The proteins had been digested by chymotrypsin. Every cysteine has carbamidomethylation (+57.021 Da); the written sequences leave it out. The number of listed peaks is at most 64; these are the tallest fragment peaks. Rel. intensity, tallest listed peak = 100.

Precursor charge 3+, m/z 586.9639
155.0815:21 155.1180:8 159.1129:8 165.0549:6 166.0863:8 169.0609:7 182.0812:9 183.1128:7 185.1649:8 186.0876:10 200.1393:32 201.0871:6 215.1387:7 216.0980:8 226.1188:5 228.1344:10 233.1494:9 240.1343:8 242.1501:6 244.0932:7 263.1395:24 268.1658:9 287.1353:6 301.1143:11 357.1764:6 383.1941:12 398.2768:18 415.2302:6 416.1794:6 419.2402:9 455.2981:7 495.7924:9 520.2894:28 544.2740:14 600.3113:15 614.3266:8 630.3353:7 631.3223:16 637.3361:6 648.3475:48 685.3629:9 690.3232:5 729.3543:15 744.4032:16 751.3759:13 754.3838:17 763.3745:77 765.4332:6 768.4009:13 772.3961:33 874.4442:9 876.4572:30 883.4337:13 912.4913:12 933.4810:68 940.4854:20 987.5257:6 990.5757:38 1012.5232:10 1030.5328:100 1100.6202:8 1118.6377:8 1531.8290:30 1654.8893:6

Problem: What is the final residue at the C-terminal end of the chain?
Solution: It is phenylalanine (F).

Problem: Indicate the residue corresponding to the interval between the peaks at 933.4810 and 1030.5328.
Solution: The distance between the peaks is 97.0518, which fits the residue mass of proline (P), 97.0528.

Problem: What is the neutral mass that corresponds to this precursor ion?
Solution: The expression (m/z − 1.00728) × 3 evaluates to 1757.870 Da.

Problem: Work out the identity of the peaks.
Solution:
166.0863: y1 +F
263.1395: y2 +P
419.2402: y3 +R
520.2894: y4 +T
648.3475: y5 +Q
763.3745: y6 +D
876.4572: y7 +L
933.4810: y8 +G
1030.5328: y9 +P
186.0876: b2 +GQ
600.3113: b6
729.3543: b7 +E
883.4337: b9 +PG
630.3353: y5-H2O
631.3223: y5-NH3
1012.5232: y9-H2O
169.0609: b2-NH3
155.0815: int(PG)
201.0871: int(AE)
216.0980: int(SQ)
244.0932: int(DQ)
268.1658: int(PGL)
287.1353: int(SQA)
357.1764: int(LDQ)
383.1941: int(PGLD)
415.2302: int(KSQA)
416.1794: int(SQAE)

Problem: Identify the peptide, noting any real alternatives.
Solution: GQKSQAEPGLDQTRPF
How sure: 99%

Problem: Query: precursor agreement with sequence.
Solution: From the calculated m/z, 586.9638, an error of +0.1 ppm follows.

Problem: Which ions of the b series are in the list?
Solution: b2, b6, b7 and b9.

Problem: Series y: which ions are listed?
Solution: y1, y2, y3, y4, y5, y6, y7, y8 and y9.

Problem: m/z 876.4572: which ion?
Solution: The ion y7 gives the peak at m/z 876.4572; it corresponds to the last 7 residues (LDQTRPF), charge 1+.